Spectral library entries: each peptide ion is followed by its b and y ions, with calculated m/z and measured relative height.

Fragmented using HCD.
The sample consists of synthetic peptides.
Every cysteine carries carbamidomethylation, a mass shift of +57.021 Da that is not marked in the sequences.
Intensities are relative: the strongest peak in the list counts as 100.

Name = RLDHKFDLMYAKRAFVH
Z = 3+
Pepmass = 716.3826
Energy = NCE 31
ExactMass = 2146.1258
156.077 100 [y1]
255.145 6 [y2]
325.690 6 [b5²⁺]
385.219 24 [b3]
399.224 5 [b6²⁺]
456.738 9 [b7²⁺]
496.277 5 [y8²⁺]
513.280 13 [b8²⁺]
522.278 8 [b4]
578.800 12 [b9²⁺]
618.340 8 [y10²⁺]
629.352 3 [y5]
660.332 4 [b10²⁺]
757.447 4 [y6]
828.484 8 [y7]
837.948 4 [b13²⁺]
912.469 10 [b7]
947.001 12 [b15²⁺]
991.547 17 [y8]
996.535 27 [b16²⁺]
1122.588 7 [y9]

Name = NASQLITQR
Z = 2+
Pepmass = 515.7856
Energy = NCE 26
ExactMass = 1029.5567
175.119 5 [y1]
186.087 48 [b2]
273.119 6 [b3]
303.178 7 [y2]
379.730 3 [y6²⁺]
401.178 7 [b4]
404.225 46 [y3]
423.246 8 [y7²⁺]
458.764 3 [y8²⁺]
514.262 14 [b5]
517.309 48 [y4]
627.346 5 [b6]
630.393 52 [y5]
728.394 1 [b7]
758.452 47 [y6]
845.484 100 [y7]
916.521 4 [y8]

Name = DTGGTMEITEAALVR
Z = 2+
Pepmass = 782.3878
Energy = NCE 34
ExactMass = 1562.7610
175.119 64 [y1]
217.082 20 [b2]
274.103 5 [b3]
274.187 15 [y2]
331.125 13 [b4]
387.271 14 [y3]
432.173 16 [b5]
458.309 15 [y4]
529.346 30 [y5]
563.213 6 [b6]
617.329 2 [y11²⁺]
658.388 26 [y6]
692.256 7 [b7]
759.436 100 [y7]
872.520 65 [y8]
1001.563 59 [y9]
1132.603 38 [y10]
1233.651 8 [y11]
1290.672 6 [y12]
1347.694 6 [y13]

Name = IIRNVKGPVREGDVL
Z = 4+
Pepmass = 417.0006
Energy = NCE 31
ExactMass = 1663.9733
132.102 18 [y1]
227.175 1 [b2]
231.170 1 [y2]
249.163 1 [b4²⁺]
298.698 1 [b5²⁺]
362.745 3 [b6²⁺]
383.277 1 [b3]
391.256 3 [b7²⁺]
421.595 1 [b11³⁺]
440.602 1 [b12³⁺]
478.944 100 [b13³⁺]
497.319 4 [b4]
511.967 2 [b14³⁺]
517.970 1 [y14³⁺]
596.388 9 [b5]
660.399 1 [b12²⁺]
717.912 36 [b13²⁺]
724.483 5 [b6]
781.504 1 [b7]